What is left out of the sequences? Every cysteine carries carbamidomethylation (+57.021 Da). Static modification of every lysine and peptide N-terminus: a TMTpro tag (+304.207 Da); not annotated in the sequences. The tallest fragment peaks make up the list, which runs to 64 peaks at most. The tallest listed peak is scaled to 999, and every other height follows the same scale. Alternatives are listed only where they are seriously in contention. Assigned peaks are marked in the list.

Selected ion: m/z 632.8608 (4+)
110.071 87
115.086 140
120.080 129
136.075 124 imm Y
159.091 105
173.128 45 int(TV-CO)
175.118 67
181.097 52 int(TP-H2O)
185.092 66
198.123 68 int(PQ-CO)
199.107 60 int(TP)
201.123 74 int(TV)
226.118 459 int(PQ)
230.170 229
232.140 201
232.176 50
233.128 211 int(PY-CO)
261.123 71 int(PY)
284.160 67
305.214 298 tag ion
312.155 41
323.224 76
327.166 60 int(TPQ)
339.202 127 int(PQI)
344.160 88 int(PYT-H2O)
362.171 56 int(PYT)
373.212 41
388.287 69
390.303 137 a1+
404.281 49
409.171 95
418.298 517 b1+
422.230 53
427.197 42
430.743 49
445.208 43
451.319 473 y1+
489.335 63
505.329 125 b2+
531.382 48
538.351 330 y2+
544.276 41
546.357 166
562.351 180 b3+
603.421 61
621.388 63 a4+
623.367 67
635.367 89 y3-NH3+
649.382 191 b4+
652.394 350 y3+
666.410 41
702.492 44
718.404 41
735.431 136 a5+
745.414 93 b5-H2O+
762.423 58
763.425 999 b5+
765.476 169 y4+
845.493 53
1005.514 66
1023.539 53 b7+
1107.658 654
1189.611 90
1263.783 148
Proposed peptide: LSGSNPYTTVTPQIINSK (prob. 0.99)
Modifications: only the fixed ones
Elemental formula: C100[13C]14H188N24[15N]4O35
Explained intensity: 63%
Cleavages seen: 10 of 17
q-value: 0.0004
Protein: Alpha-actinin-4 (Actn4, P57780)
Protein positions: 606-623
Observed mass: 2527.414 Da
Residues the ladder does not order: P6-Y7, T8-I14

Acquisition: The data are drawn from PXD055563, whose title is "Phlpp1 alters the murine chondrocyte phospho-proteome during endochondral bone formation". Species: Mus musculus. The sample: material: chondrocytes; extract: total protein (unenriched); fraction: 04. The peptides come from proteins digested with trypsin. Acquisition instrument: Orbitrap Fusion Lumos.